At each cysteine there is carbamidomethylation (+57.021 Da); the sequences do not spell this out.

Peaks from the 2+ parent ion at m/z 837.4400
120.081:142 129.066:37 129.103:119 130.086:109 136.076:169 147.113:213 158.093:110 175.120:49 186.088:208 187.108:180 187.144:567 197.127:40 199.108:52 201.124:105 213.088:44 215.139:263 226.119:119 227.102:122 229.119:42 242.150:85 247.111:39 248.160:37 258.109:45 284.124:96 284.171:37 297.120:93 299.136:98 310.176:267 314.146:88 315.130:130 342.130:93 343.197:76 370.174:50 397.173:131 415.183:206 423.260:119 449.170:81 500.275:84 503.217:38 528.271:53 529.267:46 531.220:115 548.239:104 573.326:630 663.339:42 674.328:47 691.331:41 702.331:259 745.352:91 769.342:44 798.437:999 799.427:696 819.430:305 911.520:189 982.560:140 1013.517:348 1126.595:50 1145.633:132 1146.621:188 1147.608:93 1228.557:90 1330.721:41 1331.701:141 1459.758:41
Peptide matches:
  TIQGQ(+0.98)YAIPQPDLTK (98%)
Modifications: deamidation on Q5
Molecular formula: C75H120N18O25
Explained intensity: 51%
Cleavages seen: 9 of 14
Protein match: Poly(rC)-binding protein 2 (PCBP2, Q15366)
Residues: 231-245
Taxon: Homo sapiens
Precursor neutral mass: 1672.865 Da
Residues the ladder does not order: T1-I2, G4-Q5, P9-Q10, P11-L13
Fragment ions: 129.103: y1-H2O, 130.086: y1-NH3, 136.076: Imm-Y, 147.113: y1, 158.093: QG-CO internal, 186.088: QG internal, 187.144: a2, 197.127: b2-H2O, 201.124: DL-CO internal, 213.088: PD internal, 215.139: b2, 226.119: PQ internal, 229.119: DL internal, 242.150: IQ internal, 248.160: y2, 315.130: QGQ(+0.98) internal, 343.197: b3, 529.267: b5, 573.326: y5, 674.328: b6-H2O, 745.352: b7-H2O, 798.437: y7, 911.520: y8, 982.560: y9, 1145.633: y10, 1331.701: y12, 1459.758: y13

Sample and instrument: The sample was prepared from Homo sapiens. Cultured erythroid cells from cord blood progenitors sampled over days of differentiation; protein digestion with strong cation exchange fractionation into 4 fractions; LC-MS/MS on Q Exactive, label-free quantification. Sample conditions: material: cord blood-derived erythroid cells; fraction: SCX fraction 1; method: Q Exactive, label-free. The experiment used HCD for fragmentation.